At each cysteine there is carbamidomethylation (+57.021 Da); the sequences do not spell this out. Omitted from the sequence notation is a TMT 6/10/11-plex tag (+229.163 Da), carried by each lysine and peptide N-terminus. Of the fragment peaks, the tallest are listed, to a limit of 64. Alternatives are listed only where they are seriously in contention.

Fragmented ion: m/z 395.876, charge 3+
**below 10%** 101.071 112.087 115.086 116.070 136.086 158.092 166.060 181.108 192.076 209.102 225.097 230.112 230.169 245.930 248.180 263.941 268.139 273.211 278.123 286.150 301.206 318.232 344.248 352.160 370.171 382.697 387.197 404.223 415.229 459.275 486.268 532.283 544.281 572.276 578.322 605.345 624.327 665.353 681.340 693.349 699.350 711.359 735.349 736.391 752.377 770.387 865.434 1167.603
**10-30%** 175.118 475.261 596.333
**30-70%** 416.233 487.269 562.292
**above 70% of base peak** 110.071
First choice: ADAHSATQR
Estimated probability: 99%
Modifications: only the fixed ones | Calculated monoisotopic mass: 1184.6101 Da | Taxon: Nematostella vectensis | Neutral mass: 1184.606 Da
Fragment assignments:
imm. H 110.071
b2 416.233
y5 562.292
b3 487.269
a4 596.333
y1 175.118
y4 475.261
a3 459.275
internal AH 209.102
y6-H2O 681.340
y3 404.223
b4 624.327
y6 699.350
b5 711.359
b5-H2O 693.349
y2-NH3 286.150
tag ion 230.169
b1 301.206
y7-H2O 752.377
internal AH-CO 181.108
y5-H2O 544.281
internal TQ 230.112
y1-NH3 158.092
y3-NH3 387.197
imm. R-NH3 112.087
b6-H2O²⁺ 382.697
imm. Q 101.071
b7-H2O 865.434
a1 273.211
y7 770.387
internal HS 225.097

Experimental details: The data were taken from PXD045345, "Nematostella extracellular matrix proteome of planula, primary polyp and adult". The sample was sourced from Nematostella vectensis. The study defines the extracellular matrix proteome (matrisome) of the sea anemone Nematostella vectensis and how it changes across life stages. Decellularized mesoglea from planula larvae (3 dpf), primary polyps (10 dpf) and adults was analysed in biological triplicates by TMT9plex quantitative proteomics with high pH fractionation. Conditions of this sample: material: decellularized mesoglea (extracellular matrix). The peptides result from digestion with trypsin. The measurements were made on Q Exactive.